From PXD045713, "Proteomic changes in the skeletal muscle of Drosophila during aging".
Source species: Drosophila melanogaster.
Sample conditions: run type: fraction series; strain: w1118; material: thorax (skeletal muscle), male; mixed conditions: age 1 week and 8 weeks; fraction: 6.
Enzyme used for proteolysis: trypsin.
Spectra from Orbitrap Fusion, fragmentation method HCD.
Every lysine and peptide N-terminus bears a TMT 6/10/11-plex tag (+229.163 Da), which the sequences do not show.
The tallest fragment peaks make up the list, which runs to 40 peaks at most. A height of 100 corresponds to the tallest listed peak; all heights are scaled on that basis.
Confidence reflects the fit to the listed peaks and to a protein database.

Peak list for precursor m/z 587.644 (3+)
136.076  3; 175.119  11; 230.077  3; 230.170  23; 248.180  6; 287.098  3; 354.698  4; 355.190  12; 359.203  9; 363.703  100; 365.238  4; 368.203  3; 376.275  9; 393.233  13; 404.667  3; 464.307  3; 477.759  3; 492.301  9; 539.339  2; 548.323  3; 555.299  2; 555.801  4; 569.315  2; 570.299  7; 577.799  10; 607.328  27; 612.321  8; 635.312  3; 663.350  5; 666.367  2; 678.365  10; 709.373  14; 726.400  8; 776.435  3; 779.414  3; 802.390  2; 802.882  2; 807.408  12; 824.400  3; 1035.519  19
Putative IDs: {"YVDAELDPNRPSR": 0.99}
Monoisotopic mass: 1759.9056 Da | Cleavages seen: 8 of 12 | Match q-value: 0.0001 | Source protein: Uncharacterized protein CG45076 (CG45076, C0HK92) | Precursor neutral mass: 1759.910 Da | Order not shown by the fragments: L6-D7, P8-R10, P11-S12
Ion assignments:
136.076  3 "immonium Y"; 175.119  11 "y1"; 230.077  3 "?"; 230.170  23 "cleaved tag"; 248.180  6 "?"; 287.098  3 "?"; 354.698  4 "y6-H2O++"; 355.190  12 "y6-NH3++"; 359.203  9 "y3"; 363.703  100 "y6++"; 365.238  4 "a1"; 368.203  3 "int PNR"; 376.275  9 "?"; 393.233  13 "b1"; 404.667  3 "?"; 464.307  3 "a2"; 477.759  3 "y8++"; 492.301  9 "b2"; 539.339  2 "?"; 548.323  3 "?"; 555.299  2 "?"; 555.801  4 "?"; 569.315  2 "?"; 570.299  7 "?"; 577.799  10 "y10++"; 607.328  27 "b3"; 612.321  8 "y5-NH3"; 635.312  3 "y11++"; 663.350  5 "?"; 666.367  2 "?"; 678.365  10 "b4"; 709.373  14 "y6-NH3"; 726.400  8 "y6"; 776.435  3 "?"; 779.414  3 "a5"; 802.390  2 "?"; 802.882  2 "?"; 807.408  12 "b5"; 824.400  3 "y7-NH3"; 1035.519  19 "b7"